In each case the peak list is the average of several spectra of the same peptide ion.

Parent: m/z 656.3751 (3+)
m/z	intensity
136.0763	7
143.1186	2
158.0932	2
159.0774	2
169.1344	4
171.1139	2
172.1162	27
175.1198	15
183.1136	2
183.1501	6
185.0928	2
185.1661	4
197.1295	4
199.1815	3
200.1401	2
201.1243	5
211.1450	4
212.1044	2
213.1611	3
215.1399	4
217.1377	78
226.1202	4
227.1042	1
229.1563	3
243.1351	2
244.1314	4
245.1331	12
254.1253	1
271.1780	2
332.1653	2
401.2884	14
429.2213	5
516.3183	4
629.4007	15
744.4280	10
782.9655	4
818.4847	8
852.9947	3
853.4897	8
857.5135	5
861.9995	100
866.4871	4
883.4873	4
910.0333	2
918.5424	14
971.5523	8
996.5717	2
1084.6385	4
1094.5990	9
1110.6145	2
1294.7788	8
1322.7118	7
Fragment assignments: y1 (175.12), y3 (401.29), y4 (516.32), y5 (629.40), y6 (744.43), y7 (857.51), y8 (971.55), y9 (1084.64), y11 (1294.78), y13(2+) (782.97), y14(2+) (818.48), y15(2+) (862.00), y16(2+) (918.54), b2 (245.13), b3 (332.17), b8 (883.49), b9 (996.57), b10 (1110.61), y1-NH3 (158.09), y2-NH3 (271.18), y15-H2O(2+) (852.99), y15-NH3(2+) (853.49), y16-NH3(2+) (910.03), a2 (217.14), SA internal (159.08), IS-H2O internal (183.11), PI-CO internal (183.15), IS internal (201.12), PI internal (211.15), SANR internal (429.22)
Assignment: MISANRPIINLDLDLLR (confidence 99%)
Mods: none; Calculated mass: 1966.1034 Da; Protein: Probable HTH-type transcriptional regulator LrhA (lrhA, P36771); Location: 1-17; Protein's organism: Escherichia coli

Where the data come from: The sample material stems from Escherichia coli. Precursor fragmentation: HCD.